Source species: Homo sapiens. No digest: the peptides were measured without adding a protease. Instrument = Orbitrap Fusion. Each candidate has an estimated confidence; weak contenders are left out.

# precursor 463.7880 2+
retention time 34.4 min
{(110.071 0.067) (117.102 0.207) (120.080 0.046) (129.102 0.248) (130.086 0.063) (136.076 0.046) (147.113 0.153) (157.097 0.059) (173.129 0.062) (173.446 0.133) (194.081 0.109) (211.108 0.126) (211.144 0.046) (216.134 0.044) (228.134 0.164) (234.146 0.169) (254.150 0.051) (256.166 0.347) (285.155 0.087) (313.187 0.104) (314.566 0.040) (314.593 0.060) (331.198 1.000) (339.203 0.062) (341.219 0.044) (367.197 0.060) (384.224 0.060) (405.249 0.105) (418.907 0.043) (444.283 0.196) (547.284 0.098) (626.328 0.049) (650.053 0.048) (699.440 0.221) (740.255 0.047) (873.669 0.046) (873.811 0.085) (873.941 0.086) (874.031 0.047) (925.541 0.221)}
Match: VQGVVIPSK (confidence 0.99)
Modifications: none | Share of listed intensity explained: 67% | Bonds covered: 7 of 8 | From protein: Protein phosphatase 1D (PPM1D, O15297) | Residues: 461-469 | Organism: Homo sapiens | Measured neutral mass: 925.561 Da | Order taken from the database: V1-Q2
Peak annotations:
129.102 → y1-H2O
130.086 → y1-NH3
147.113 → y1
157.097 → int(GV)
211.108 → b2-NH3
211.144 → int(IP)
216.134 → y2-H2O
228.134 → b2
234.146 → y2
256.166 → int(GVV)
285.155 → b3
313.187 → y3-H2O
331.198 → y3
341.219 → y7-H2O²⁺
367.197 → b4-NH3
384.224 → b4
405.249 → y8-H2O²⁺
444.283 → y4
699.440 → y7